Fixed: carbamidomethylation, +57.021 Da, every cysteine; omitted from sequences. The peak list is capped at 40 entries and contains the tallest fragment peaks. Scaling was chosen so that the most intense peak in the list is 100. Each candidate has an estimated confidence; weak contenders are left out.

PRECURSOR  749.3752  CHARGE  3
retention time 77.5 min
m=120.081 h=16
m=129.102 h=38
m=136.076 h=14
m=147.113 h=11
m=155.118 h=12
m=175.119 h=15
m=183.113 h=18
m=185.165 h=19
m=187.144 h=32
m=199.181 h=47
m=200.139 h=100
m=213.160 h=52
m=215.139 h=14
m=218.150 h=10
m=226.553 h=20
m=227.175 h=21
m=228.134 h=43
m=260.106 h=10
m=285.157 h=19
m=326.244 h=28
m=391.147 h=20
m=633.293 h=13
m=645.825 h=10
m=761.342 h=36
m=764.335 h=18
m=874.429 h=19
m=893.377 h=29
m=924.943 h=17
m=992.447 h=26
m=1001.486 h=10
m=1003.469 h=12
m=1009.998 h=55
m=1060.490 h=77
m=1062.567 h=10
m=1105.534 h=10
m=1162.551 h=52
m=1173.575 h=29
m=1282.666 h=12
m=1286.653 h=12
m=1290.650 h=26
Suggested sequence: NLGLNDETVKGLVEMTNNER [secure]
Molecular formula: C92H156N28O35S | Precursor mass error: +1.3 ppm | Share of listed intensity explained: 50% | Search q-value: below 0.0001 | Protein match: Pyruvate, phosphate dikinase (Ferpe_0884, H9UBV4) | Location: 113-132 | Taxon: Fervidobacterium pennivorans | Termini: one end was not made by the enzyme
Marked peaks:
mz,ion
175.119,y1
185.165,internal LV-CO
200.139,a2
213.160,internal LV
228.134,b2
285.157,b3
633.293,y5
645.825,y11(2+)
764.335,y6
893.377,y7
924.943,y16(2+)
992.447,y8
1001.486,y18-NH3(2+)
1009.998,y18(2+)
1105.534,y9
1162.551,y10
1290.650,y11

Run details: In terms of species, the sample is from Fervidobacterium pennivorans DSM 9078. Experimental condition: strain: DSM 9078; genome: CP003260. The proteins had been digested by trypsin. Data acquired on Orbitrap Exploris 480.